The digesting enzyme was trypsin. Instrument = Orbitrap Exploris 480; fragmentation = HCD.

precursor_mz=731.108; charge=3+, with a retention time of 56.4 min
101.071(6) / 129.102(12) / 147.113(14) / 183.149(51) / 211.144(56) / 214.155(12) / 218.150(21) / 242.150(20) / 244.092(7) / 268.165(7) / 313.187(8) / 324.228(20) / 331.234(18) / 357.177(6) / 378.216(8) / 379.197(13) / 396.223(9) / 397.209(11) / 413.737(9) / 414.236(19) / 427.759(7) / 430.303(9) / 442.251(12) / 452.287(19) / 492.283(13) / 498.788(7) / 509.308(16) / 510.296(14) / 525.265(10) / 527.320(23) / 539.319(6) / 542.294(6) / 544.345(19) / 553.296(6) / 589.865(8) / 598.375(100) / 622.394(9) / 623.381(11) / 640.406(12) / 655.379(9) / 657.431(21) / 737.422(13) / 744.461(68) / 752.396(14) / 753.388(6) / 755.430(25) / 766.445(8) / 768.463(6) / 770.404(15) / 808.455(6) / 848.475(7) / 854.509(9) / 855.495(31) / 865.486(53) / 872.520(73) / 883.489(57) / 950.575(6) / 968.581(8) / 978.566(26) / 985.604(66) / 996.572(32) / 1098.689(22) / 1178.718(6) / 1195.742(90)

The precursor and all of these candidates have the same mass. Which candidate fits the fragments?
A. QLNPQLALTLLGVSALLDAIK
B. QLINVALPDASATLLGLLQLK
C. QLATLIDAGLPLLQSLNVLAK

Answer C: QLATLIDAGLPLLQSLNVLAK.

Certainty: 0.99
Fragment matches: 101.071 (a1+), 129.102 (y1-H2O+), 147.113 (y1+), 183.149 (int. LP-CO), 211.144 (int. LP), 214.155 (a2+), 218.150 (y2+), 242.150 (b2+), 244.092 (int. DAG), 268.165 (int. GLP), 313.187 (b3+), 324.228 (int. LPL), 331.234 (y3+), 357.177 (int. IDAG), 396.223 (b4-H2O+), 397.209 (b4-NH3+), 414.236 (b4+), 427.759 (y8-H2O++), 430.303 (y4+), 452.287 (int. PLLQ), 509.308 (b5-H2O+), 510.296 (b5-NH3+), 527.320 (b5+), 539.319 (int. PLLQS), 544.345 (y5+), 589.865 (y11-NH3++), 598.375 (y11++), 622.394 (b6-H2O+), 623.381 (b6-NH3+), 640.406 (b6+), 657.431 (y6+), 737.422 (b7-H2O+), 744.461 (y7+), 755.430 (b7+), 808.455 (b8-H2O+), 854.509 (y8-H2O+), 855.495 (y8-NH3+), 865.486 (b9-H2O+), 872.520 (y8+), 883.489 (b9+), 968.581 (y9-NH3+), 978.566 (b10-H2O+), 985.604 (y9+), 996.572 (b10+), 1098.689 (y10+), 1178.718 (y11-NH3+), 1195.742 (y11+)